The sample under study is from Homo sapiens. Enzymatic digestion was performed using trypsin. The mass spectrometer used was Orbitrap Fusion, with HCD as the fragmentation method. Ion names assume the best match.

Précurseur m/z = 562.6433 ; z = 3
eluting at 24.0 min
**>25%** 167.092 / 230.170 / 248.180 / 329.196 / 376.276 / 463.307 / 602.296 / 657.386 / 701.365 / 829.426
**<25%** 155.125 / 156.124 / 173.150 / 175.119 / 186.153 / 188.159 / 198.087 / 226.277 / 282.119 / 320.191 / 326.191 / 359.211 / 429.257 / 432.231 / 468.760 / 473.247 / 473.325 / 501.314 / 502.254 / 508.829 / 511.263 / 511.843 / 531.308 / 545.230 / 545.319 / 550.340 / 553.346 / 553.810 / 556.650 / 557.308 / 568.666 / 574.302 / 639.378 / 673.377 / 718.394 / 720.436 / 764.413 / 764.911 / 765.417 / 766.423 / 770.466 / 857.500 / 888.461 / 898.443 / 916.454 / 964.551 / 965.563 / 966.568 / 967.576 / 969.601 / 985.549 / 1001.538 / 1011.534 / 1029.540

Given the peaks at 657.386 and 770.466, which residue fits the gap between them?
Between the peaks lies a gap of 113.080, matching leucine or isoleucine (L/I), for which the residue mass is 113.084.

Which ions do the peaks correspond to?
{"376.276": "y1 +K(tmt)", "463.307": "y2 +S", "657.386": "y3 +H(cam)", "329.196": "y3(2+)", "770.466": "y4 +L", "857.500": "y5 +S", "429.257": "y5(2+)", "985.549": "y6 +Q", "359.211": "b1 +(tmt)-E", "473.247": "b2 +N", "602.296": "b3 +E", "701.365": "b4 +V", "829.426": "b5 +Q", "916.454": "b6 +S", "1029.540": "b7 +L", "639.378": "y3-H2O", "320.191": "y3-H2O(2+)", "898.443": "b6-H2O", "1011.534": "b7-H2O", "574.302": "a3", "888.461": "a6", "1001.538": "a7", "282.119": "internal-H(cam)S", "230.170": "whole tag"}

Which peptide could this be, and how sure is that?
(tmt)-ENEVQSLH(cam)SK(tmt)
Assignment confidence: strong, 90%

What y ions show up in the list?
y1, y2, y3, y4, y5 and y6.

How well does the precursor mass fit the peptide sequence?
-4.1 ppm, based on a calculated m/z of 562.6456.

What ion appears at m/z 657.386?
That peak, m/z 657.386, is y3: the last 3 residues (HSK), charge 1+.

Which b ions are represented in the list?
b1, b2, b3, b4, b5, b6 and b7.